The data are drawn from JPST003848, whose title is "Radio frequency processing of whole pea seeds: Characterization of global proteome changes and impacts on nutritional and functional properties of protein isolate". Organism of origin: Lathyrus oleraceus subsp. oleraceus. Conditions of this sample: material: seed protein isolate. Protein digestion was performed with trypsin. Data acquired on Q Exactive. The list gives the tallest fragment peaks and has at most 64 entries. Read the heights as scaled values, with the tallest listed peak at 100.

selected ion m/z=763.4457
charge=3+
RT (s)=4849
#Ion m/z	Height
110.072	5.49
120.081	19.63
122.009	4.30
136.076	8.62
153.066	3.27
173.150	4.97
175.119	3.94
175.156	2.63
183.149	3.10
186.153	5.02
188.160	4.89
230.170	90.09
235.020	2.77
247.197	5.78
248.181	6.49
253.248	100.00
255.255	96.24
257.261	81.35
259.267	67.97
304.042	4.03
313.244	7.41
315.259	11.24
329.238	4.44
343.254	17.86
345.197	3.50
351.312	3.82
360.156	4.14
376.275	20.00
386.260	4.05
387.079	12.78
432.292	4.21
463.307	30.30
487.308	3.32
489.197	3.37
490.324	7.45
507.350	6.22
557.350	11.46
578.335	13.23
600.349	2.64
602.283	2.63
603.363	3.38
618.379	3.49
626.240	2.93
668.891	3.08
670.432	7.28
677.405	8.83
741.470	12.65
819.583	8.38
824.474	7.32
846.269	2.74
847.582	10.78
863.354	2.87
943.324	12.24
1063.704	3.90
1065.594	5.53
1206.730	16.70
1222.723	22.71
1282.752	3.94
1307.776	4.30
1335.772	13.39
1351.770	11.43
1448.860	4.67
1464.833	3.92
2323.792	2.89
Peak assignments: 376.275 is y1, 463.307 is y2, 578.335 is y3, 677.405 is y4, 824.474 is y5, 343.254 is b1, 490.324 is b2, 847.582 is b3, 1222.723 is b6, 1351.770 is b7, 315.259 is a1, 819.583 is a3, 618.379 is internal-FK[TMT6plex]P[Oxidation], 120.081 is immonium F, 230.170 is intact tag
Suggested sequence: [TMT6plex]-LFK[TMT6plex]P[Oxidation]FDELFVDSK[TMT6plex]
Posterior probability: 65%
Measured neutral mass: 2287.315 Da